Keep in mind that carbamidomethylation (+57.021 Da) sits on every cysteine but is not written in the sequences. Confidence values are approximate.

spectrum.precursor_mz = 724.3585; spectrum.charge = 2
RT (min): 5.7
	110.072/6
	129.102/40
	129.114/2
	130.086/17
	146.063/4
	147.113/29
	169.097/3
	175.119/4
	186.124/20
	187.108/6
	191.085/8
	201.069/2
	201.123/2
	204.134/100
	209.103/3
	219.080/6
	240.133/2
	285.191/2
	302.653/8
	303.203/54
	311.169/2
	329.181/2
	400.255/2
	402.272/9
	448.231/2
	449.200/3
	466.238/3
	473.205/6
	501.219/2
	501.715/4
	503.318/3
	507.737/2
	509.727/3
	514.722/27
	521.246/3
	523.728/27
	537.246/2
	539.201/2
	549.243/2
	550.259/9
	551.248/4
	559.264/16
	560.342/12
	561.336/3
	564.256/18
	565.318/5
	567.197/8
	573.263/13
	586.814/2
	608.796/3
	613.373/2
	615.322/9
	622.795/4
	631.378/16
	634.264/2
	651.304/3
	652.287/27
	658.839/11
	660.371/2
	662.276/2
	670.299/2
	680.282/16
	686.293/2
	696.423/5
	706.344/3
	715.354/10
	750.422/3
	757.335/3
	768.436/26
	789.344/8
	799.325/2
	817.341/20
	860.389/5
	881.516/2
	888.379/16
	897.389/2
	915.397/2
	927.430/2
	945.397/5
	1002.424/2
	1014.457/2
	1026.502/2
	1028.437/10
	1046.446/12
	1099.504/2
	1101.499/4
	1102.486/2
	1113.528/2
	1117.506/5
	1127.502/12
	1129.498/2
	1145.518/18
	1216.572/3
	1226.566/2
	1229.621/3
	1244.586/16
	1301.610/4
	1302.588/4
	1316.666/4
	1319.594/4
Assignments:
| m/z | ion |
|---|---|
| 204.134 | y2 |
| 303.203 | y3 |
| 129.102 | y1-H2O |
| 147.113 | y1 |
| 652.287 | a7 |
| 514.722 | b11-H2O++ |
| 523.728 | b11++ |
| 768.436 | y8 |
| 186.124 | y2-H2O |
| 817.341 | b8 |
| 1145.518 | b12 |
| 564.256 | b12-H2O++ |
| 130.086 | y1-NH3 |
| 631.378 | y7 |
| 888.379 | b9 |
| 1244.586 | b13 |
| 680.282 | b7 |
| 573.263 | b12++ |
| 560.342 | y6 |
| 1046.446 | b11 |
| 1127.502 | b12-H2O |
| 658.839 | y14++ |
| 715.354 | precursor-H2O++ |
| 1028.437 | b11-H2O |
| 402.272 | y4 |
| 615.322 | y13++ |
| 191.085 | a2 |
| 567.197 | b6 |
| 789.344 | a8 |
| 187.108 | y2-NH3 |
| 110.072 | imm H |
| 219.080 | b2 |
| 473.205 | b10++ |
| 945.397 | b10 |
| 860.389 | a9 |
| 1316.666 | y14 |
| 1301.610 | b14 |
| 622.795 | b13++ |
| 209.103 | int. HA |
| 503.318 | y5 |
| 651.304 | b14++ |
| 750.422 | y8-H2O |
| 285.191 | y3-H2O |
| 539.201 | a6 |
| 329.181 | int. AGTV |
| 881.516 | y9 |
| 799.325 | b8-H2O |
| 662.276 | b7-H2O |
| 1226.566 | b13-H2O |
| 586.814 | y12++ |
| 201.123 | int. TV |
| 613.373 | y7-H2O |
| 201.069 | b2-H2O |
Possible peptides:
1. MSGGD[Dehydrated]HIHAGTVVGK	85%
Monoisotopic mass: 1446.7038 Da
Explained intensity: 82%
Cleavages seen: 12 of 14

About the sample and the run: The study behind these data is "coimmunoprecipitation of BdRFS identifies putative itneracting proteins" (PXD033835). The sample derives from Brachypodium distachyon. The study looks for proteins that interact with the Brachypodium distachyon Regulator of Stress and Flowering protein (BdRFS) in healthy leaf tissue. An N-terminally His-SUMO-tagged BdRFS, truncated by its first 45 residues to make it soluble, was used as bait for co-immunoprecipitation, and the eluted proteins were identified by LC-MS/MS. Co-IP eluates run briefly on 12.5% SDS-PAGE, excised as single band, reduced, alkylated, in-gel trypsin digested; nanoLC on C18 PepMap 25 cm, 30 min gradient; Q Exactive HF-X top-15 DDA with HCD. The sample: material: leaf; health: healthy; extract: co-immunoprecipitation eluate, in-gel trypsin digest. Protease: trypsin. The data were collected using HCD fragmentation.